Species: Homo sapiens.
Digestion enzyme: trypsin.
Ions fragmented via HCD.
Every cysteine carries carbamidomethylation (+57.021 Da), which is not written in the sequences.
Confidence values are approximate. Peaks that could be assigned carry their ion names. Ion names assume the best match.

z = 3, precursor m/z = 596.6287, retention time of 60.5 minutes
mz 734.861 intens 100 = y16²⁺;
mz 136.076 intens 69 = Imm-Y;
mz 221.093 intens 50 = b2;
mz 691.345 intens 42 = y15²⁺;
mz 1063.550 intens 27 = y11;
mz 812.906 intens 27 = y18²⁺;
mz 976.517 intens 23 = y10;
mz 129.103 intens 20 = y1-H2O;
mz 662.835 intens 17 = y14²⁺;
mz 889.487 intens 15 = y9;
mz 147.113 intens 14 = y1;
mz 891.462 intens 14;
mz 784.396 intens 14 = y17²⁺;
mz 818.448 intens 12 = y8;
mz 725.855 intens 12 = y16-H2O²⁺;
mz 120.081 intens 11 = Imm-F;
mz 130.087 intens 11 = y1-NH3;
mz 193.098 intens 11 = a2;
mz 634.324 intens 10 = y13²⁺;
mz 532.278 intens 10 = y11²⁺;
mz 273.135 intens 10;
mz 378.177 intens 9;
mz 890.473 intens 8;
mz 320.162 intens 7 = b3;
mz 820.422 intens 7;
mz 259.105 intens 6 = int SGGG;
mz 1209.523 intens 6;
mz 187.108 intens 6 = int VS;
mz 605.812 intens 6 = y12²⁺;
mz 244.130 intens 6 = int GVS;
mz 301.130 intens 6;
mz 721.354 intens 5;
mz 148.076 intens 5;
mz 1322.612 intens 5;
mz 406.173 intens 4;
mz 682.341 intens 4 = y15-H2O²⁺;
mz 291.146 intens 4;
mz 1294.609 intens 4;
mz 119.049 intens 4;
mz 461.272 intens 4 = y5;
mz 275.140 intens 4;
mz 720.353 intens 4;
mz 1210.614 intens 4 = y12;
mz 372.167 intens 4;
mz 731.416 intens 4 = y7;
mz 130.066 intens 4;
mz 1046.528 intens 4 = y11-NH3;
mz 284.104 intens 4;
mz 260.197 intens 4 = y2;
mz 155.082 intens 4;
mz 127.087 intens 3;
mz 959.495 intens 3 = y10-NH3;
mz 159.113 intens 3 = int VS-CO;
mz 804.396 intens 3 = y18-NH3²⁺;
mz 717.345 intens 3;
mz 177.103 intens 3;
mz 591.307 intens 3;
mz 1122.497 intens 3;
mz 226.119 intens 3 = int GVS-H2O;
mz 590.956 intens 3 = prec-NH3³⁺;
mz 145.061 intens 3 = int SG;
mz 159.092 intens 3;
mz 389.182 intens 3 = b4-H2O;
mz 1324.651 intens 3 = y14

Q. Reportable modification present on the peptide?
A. None to report.

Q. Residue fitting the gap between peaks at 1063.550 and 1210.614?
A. Here the gap is 147.064, a match for phenylalanine (F) with its residue mass of 147.068.

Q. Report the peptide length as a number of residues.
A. Length: 19 residues.

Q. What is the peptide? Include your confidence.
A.
1. YGVSGGGFSSASNRGGSIK - 99%

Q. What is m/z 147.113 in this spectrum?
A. mz=147.113; ion=y1; description=the last residue (K), charge 1+

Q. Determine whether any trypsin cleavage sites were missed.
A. The number of missed sites is 1: after R14.

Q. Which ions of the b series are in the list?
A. b2 and b3.